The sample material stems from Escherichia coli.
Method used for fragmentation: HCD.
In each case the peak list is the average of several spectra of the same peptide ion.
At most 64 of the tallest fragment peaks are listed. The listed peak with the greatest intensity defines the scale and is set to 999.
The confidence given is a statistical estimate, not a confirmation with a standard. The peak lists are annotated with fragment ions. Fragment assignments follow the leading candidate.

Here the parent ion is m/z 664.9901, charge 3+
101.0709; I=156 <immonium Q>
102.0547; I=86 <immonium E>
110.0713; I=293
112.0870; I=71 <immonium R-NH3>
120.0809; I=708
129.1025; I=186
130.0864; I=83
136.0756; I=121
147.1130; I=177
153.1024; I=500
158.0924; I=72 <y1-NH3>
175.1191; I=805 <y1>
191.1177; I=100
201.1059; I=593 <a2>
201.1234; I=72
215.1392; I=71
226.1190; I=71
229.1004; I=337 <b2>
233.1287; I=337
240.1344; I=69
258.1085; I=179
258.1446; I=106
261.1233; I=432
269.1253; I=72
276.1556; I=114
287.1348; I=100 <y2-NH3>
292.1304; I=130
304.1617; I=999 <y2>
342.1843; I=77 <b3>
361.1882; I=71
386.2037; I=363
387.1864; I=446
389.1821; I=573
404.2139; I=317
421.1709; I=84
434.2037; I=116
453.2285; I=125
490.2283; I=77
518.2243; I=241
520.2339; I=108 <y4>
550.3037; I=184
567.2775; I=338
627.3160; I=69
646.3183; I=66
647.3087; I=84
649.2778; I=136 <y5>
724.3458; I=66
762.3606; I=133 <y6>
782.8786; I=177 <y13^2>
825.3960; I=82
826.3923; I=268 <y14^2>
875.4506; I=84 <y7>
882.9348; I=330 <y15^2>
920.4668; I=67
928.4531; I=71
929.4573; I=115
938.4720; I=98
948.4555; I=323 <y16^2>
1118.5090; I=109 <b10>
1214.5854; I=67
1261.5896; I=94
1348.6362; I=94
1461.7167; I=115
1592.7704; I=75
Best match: PMLSPQAELELLETDER and a sodium ion in place of a proton (+21.982 Da), position not fixed by the fragments
Probability correct: 0.99